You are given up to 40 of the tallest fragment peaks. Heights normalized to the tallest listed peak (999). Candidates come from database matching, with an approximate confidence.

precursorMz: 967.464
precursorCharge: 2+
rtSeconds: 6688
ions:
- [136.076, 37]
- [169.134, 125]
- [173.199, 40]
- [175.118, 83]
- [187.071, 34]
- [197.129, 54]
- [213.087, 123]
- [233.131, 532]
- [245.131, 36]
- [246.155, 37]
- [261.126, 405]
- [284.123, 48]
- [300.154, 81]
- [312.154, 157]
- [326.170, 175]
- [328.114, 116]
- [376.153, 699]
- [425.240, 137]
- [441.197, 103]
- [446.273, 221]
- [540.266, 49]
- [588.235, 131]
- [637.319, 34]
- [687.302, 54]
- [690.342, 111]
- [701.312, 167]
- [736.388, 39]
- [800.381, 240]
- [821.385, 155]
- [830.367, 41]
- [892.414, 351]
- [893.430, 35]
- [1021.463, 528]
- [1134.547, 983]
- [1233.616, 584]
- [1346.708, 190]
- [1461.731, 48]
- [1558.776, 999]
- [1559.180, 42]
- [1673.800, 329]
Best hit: M[+15.9949]IDPDLVIEAMEDSLAR (confidence 0.99)
Modifications: oxidation on M1; Chemical formula: C81H136N20O30S2; Cleavages seen: 13 of 16; Protein: Transcription termination/antitermination protein NusA (nusA, A1B585); Measured neutral mass: 1932.913 Da; Residues whose order the peaks leave open: M1-I2, E12-D13, S14-L15
Peaks accounted for:
y1 175.118
b2-CH4SO 197.129
int DP 213.087
a2 233.131
y2 246.155
b2 261.126
b3-CH4SO 312.154
int IDP 326.170
int DPD 328.114
b3 376.153
int PDLV 425.240
int IDPD 441.197
y4 446.273
b5 588.235
b6-CH4SO 637.319
y6 690.342
b6 701.312
b7-CH4SO 736.388
b7 800.381
y7 821.385
y8 892.414
y9 1021.463
y10 1134.547
y11 1233.616
y12 1346.708
y13 1461.731
y14 1558.776
y15 1673.800

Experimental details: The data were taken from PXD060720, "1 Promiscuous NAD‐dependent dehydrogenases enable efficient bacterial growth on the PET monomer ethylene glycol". Sample: Paracoccus denitrificans SD1. The study asks which enzymes let Paracoccus denitrificans grow on the PET monomer ethylene glycol. Label-free whole-cell proteomics compared cells grown on ethylene glycol with cells grown on glyoxylate, and also profiled laboratory-evolved strains grown on ethylene glycol. For digestion, trypsin was used. Spectra from Orbitrap Exploris 480, fragmentation method HCD.